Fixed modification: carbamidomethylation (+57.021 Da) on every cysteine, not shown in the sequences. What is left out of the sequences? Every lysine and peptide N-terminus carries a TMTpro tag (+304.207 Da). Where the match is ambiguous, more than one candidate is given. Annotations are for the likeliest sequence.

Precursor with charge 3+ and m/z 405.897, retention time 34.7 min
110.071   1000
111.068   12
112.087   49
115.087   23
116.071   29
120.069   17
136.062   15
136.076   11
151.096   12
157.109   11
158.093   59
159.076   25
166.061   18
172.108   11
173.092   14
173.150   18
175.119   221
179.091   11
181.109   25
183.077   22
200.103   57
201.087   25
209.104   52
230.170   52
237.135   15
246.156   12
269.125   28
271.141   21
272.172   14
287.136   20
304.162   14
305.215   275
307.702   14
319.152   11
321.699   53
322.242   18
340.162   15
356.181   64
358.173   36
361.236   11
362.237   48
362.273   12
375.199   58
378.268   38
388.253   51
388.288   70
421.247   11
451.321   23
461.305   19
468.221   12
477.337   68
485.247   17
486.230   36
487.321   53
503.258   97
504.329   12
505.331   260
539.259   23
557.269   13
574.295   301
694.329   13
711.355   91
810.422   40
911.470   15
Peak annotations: 175.119 y1, 304.162 y2, 375.199 y3, 503.258 y4, 574.295 y5, 711.355 y6, 356.181 y6++, 810.422 y7, 505.331 b2, 321.699 b3++, 421.247 b5++, 157.109 y1-H2O, 158.093 y1-NH3, 287.136 y2-NH3, 358.173 y3-NH3, 485.247 y4-H2O, 486.230 y4-NH3, 557.269 y5-NH3, 694.329 y6-NH3, 487.321 b2-H2O, 378.268 a1, 477.337 a2, 172.108 internal-AQ-CO, 173.092 internal-AE-CO, 181.109 internal-HA-CO, 183.077 internal-AE-H2O, 200.103 internal-AQ, 201.087 internal-AE, 209.104 internal-HA, 237.135 internal-VH, 271.141 internal-AQA, 110.071 immonium H, 112.087 immonium R-NH3, 305.215 intact tag
Likeliest peptide: TVHAQAER
Assignment confidence: confident
Explained intensity: 83%
Backbone bonds with an ion: 7 of 7
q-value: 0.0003
Neutral mass: 1214.669 Da
Order not shown by the fragments: none

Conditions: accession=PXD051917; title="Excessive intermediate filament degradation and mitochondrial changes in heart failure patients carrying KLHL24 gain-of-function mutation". Source organism: Homo sapiens. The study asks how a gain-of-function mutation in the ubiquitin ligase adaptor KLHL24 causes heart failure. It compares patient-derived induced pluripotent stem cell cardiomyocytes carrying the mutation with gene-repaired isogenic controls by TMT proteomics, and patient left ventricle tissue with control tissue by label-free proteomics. Peptides were produced with trypsin as the protease. Instrument: Orbitrap Exploris 480, HCD.